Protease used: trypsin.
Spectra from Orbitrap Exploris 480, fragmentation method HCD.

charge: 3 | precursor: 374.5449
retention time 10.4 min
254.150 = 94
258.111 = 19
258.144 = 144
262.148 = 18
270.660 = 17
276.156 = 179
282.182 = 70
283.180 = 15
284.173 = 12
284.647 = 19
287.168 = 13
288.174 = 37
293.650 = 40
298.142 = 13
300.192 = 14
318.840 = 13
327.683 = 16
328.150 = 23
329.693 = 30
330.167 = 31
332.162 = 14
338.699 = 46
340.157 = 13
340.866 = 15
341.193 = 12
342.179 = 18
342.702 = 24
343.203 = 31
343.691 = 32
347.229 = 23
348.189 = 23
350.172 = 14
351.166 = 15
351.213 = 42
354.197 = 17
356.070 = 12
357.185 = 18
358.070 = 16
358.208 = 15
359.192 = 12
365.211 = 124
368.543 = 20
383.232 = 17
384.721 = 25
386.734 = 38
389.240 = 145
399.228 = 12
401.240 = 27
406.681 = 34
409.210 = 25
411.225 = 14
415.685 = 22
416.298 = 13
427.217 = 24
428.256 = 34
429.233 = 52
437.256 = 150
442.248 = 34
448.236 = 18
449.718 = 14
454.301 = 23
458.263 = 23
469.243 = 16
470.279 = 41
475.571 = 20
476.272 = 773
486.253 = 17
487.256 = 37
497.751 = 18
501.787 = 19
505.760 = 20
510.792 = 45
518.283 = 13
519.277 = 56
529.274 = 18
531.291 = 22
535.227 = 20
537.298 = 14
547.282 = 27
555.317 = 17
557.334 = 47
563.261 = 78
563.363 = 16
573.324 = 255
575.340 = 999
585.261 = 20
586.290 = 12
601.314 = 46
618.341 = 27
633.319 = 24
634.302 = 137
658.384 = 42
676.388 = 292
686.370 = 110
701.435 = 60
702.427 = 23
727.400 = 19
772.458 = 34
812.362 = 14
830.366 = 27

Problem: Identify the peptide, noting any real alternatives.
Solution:
- TFTAKPETVK	almost certain

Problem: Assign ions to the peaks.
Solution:
347.229 → y3
476.272 → y4
573.324 → y5
287.168 → y5++
351.213 → y6++
772.458 → y7
386.734 → y7++
437.256 → y8++
510.792 → y9++
340.866 → y9+++
350.172 → b3
458.263 → y4-H2O
555.317 → y5-H2O
342.702 → y6-NH3++
428.256 → y8-H2O++
501.787 → y9-H2O++
332.162 → b3-H2O
531.291 → b5-H2O
368.543 → precursor-H2O+++
328.150 → int(PET)
330.167 → int(ETV)
427.217 → int(PETV)
Likely co-fragmented peptide: ATVSLEK/2 at m/z 374.22, with y2 276.156, b4 359.192, y3 389.240, y5 575.340, y6 676.388